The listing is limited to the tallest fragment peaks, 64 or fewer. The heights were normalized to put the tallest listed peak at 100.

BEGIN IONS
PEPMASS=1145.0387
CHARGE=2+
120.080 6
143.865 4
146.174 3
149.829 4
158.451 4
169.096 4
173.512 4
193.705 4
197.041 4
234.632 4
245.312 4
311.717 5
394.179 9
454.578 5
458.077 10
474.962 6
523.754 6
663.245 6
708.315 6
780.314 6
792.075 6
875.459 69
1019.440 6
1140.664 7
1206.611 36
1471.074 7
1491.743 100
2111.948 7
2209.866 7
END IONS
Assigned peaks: y8 (875.459), y11 +PAY (1206.611), y14 +PST (1491.743), b7-H2O (780.314), int. PA (169.096), immonium F (120.080)
Sequence: SFFDDSVPSTPAYPGNLFAEK
Confidence: 0.60
Alternatives: something else (0.40)
Precursor neutral mass: 2288.063 Da

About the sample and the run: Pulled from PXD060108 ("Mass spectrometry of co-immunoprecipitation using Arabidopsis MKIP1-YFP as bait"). In terms of species, the sample is from Arabidopsis thaliana. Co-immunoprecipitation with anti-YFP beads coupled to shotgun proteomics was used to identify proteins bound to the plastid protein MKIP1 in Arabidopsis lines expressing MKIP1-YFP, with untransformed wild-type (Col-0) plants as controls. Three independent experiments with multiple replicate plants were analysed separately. Sample conditions: strain: Col-0; extract: anti-YFP co-immunoprecipitate. The peptides come from proteins digested with trypsin. MS/MS acquired on Q Exactive. The software merged each recognised isotope cluster into one peak at charge 1.